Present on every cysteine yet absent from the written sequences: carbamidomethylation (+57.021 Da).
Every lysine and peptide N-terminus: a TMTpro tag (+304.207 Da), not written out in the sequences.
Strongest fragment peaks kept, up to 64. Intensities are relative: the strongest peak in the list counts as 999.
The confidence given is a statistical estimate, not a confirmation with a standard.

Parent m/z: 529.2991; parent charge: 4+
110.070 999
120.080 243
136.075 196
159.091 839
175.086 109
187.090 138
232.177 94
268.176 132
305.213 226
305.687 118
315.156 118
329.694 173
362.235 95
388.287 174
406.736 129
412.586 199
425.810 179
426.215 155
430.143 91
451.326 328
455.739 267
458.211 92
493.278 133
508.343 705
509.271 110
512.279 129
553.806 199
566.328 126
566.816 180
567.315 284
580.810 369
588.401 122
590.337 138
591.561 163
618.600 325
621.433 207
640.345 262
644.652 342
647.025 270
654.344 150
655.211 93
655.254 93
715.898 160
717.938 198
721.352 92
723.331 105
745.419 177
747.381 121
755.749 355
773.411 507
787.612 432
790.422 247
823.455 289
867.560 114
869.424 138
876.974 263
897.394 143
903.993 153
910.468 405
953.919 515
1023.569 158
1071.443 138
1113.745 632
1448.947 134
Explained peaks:
ion	m/z
y1 +K	451.326
y2 +G	508.343
y3 +L	621.433
y11^2	876.974
b1 +G	362.235
b4 +FTY	773.411
b5 +H	910.468
b5^2	455.739
b6 +L	1023.569
b6^2	512.279
b7^2 +H	580.810
b8^2 +F	654.344
b9^2 +W	747.381
a4	745.419
immonium H	110.070
immonium F	120.080
immonium Y	136.075
immonium W	159.091
whole tag	305.213
Plausible peptides:
  GFTYHLHFWLGK: 99%
PTMs: only the fixed ones; Calculated mass: 2113.1758 Da; Matched intensity: 43%; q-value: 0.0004; Observed mass: 2113.167 Da

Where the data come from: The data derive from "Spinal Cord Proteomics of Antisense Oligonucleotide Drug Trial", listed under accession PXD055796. The origin of the sample is Homo sapiens. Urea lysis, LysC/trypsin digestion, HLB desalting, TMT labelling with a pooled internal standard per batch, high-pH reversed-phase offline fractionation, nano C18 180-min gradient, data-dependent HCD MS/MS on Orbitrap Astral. Protease for the digest: trypsin. Acquired on Orbitrap Astral with HCD.